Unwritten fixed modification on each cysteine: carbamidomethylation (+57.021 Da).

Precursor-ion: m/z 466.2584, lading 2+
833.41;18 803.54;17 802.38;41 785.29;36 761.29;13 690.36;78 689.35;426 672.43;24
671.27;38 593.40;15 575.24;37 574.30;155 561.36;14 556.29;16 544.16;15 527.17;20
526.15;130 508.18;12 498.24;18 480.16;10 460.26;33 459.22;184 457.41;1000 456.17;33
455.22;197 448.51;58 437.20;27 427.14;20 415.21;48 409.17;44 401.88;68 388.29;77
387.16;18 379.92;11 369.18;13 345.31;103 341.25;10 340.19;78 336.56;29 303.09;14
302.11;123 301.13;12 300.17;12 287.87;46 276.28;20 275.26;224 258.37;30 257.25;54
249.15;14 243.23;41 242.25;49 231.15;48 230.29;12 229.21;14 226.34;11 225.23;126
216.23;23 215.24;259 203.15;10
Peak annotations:
215.24,a2
225.23,b2-H2O
257.25,y2-H2O
275.26,y2
287.87,y5²⁺
340.19,b3-H2O
345.31,y6²⁺
388.29,y3
401.88,y7²⁺
455.22,b4-H2O
456.17,b4-H2O+i
457.41,prec-H2O²⁺
459.22,y4
460.26,y4+i
526.15,b5-H2O
527.17,b5-H2O+i
574.30,y5
575.24,y5+i
671.27,y6-H2O
689.35,y6
690.36,y6+i
785.29,b7
802.38,y7
803.54,y7+i
Interpretation: ELDDAIKK, probability 99%
PTMs: none
Chemical formula: C40H70N10O15
Theoretical neutral mass: 930.5022 Da
Error: +0.0 ppm
Share of listed intensity explained: 80%
Bonds covered: 7 of 7
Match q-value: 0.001
Measured neutral mass: 930.502 Da
Order taken from the database: none

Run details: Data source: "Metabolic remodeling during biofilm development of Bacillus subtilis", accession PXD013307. The sample analysed here came from Bacillus subtilis subsp. subtilis NCIB 3610 = ATCC 6051 = DSM 10. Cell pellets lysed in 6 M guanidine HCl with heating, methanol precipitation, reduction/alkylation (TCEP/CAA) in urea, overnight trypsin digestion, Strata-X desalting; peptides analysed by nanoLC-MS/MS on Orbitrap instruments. Recorded for this sample: strain: NCIB 3610; material: pellicle biofilm cells; time: 32 h. Proteins were subjected to digestion with trypsin. Precursors were fragmented using HCD. Fragments were measured at unit resolution, so match them within 0.5 m/z.